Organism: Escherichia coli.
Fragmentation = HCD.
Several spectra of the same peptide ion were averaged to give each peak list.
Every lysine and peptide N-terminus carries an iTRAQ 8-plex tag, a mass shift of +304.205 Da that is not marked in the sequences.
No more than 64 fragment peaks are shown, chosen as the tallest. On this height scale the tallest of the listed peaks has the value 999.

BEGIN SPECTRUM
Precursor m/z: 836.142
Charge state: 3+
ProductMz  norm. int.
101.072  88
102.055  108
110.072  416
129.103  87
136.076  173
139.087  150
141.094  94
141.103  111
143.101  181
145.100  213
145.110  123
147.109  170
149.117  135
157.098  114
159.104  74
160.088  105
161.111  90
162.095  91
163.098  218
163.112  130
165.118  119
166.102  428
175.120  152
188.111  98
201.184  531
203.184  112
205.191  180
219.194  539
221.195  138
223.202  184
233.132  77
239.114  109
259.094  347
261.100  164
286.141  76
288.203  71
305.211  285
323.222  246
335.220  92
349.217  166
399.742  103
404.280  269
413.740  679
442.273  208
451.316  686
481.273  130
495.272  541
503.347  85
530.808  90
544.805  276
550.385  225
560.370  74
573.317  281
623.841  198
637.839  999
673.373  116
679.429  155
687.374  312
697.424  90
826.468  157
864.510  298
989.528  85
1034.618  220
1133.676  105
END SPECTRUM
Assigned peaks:
451.316 → y1
550.385 → y2
679.429 → y3
864.510 → y5
1034.618 → y7
1133.676 → y8
404.280 → b1
503.347 → b2
560.370 → b3
697.424 → b4
349.217 → b4++
826.468 → b5
413.740 → b5++
989.528 → b6
495.272 → b6++
544.805 → b7++
573.317 → b8++
637.839 → b9++
687.374 → b10++
129.103 → int(VG-CO)
157.098 → int(VG)
286.141 → int(VGE)
101.072 → imm(Q)
102.055 → imm(E)
110.072 → imm(H)
136.076 → imm(Y)
305.211 → whole tag
Sequence: VVGHEYVGEVVGIGQEVK (confident, 99%)
PTMs: only the fixed ones; Chemical formula: C99[13C]14H184N28[15N]2O33; Calculated monoisotopic mass: 2505.4052 Da; Bonds covered: 15 of 17; Protein match: L-threonine 3-dehydrogenase (tdh, P07913); Species: Escherichia coli